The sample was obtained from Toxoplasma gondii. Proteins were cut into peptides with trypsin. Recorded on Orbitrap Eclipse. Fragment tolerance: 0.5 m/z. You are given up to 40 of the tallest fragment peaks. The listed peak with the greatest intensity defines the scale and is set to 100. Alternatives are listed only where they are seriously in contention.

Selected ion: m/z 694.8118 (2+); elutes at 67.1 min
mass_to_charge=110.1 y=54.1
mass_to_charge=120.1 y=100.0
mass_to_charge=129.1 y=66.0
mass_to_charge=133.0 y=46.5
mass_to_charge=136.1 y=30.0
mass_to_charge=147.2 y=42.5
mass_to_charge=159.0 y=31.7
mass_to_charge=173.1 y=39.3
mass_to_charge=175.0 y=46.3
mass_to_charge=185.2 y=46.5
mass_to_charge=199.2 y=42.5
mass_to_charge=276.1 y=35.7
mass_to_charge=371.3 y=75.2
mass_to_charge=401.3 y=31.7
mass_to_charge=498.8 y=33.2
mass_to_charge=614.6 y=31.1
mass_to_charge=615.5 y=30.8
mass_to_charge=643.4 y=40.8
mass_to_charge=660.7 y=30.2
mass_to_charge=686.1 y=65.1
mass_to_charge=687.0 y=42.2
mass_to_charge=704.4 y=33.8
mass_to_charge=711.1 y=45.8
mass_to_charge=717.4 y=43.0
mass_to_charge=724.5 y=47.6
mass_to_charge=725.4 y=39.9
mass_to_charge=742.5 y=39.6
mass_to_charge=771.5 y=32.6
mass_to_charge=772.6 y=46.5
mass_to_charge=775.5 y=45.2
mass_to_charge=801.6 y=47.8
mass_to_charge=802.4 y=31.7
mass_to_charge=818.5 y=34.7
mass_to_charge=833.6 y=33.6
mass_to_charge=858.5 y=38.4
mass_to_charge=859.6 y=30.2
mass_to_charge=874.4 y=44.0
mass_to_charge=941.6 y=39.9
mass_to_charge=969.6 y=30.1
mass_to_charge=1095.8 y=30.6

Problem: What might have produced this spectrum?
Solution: C(+57.02)PLC(+57.02)GTGAMFFK
P(correct): 0.99
Other possibilities: n/a

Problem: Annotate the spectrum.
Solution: y1 (147.2) | y5 (643.4) | y7 (801.6) | y7^2 (401.3) | y8 (858.5) | b3 (371.3) | y1-H2O (129.1) | precursor-H2O^2 (686.1) | immonium F (120.1) | y7 M+1 (802.4)

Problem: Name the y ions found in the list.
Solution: y1, y5, y7 and y8.